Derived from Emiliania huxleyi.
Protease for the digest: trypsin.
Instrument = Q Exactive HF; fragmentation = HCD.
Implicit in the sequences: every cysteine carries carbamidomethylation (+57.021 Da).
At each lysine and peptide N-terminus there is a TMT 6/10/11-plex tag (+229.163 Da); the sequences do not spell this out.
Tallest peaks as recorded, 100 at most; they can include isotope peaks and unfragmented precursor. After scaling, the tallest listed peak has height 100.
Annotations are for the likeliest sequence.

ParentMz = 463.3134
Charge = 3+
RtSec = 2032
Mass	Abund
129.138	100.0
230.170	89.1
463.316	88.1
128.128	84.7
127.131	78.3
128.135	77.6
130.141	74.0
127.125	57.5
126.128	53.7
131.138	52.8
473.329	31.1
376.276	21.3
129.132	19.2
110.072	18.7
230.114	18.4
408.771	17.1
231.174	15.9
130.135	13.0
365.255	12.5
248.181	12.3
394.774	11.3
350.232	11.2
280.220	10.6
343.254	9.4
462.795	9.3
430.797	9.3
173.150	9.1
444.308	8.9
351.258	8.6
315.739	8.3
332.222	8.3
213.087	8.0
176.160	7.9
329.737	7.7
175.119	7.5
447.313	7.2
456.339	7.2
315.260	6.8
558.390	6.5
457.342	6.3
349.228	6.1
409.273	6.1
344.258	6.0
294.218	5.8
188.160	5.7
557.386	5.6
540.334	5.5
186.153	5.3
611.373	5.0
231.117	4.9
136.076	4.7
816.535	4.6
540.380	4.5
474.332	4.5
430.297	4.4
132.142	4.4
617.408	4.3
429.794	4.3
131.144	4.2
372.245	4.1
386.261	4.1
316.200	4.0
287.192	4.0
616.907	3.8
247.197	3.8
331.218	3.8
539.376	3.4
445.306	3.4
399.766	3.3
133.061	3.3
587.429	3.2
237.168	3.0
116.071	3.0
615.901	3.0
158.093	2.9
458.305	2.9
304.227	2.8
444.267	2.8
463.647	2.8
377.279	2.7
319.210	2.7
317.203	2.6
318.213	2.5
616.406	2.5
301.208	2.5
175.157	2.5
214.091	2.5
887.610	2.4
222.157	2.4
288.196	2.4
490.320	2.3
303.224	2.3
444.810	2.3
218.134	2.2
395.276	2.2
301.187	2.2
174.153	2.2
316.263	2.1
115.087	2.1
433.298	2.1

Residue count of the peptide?
7 residues long.

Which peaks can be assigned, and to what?
y(1) +K at 376.276, y(2) +P at 473.329, y(2)++ at 237.168, b(1) +K at 587.429, b(1)++ at 294.218, b(2)++ +A at 329.737, b(3)++ +A at 365.255, b(4) +S at 816.535, b(4)++ at 408.771, b(5)++ +V at 458.305, b(4)-H2O++ at 399.766, parent+++ at 463.316, internal AAS at 230.114, whole tag at 230.170, reporter at 126.128, reporter at 127.125, reporter at 127.131, reporter at 128.128, reporter at 128.135, reporter at 129.132, reporter at 129.138, reporter at 130.135, reporter at 130.141, reporter at 131.138, reporter at 131.144, reporter iso1 at 132.142, internal AAS iso1 at 231.117, whole tag iso1 at 231.174, y(1) iso1 at 377.279, b(4)++ iso1 at 409.273, parent+++ iso1 at 463.647, y(2) iso1 at 474.332

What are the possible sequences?
  KAASVPK (confidence 98%)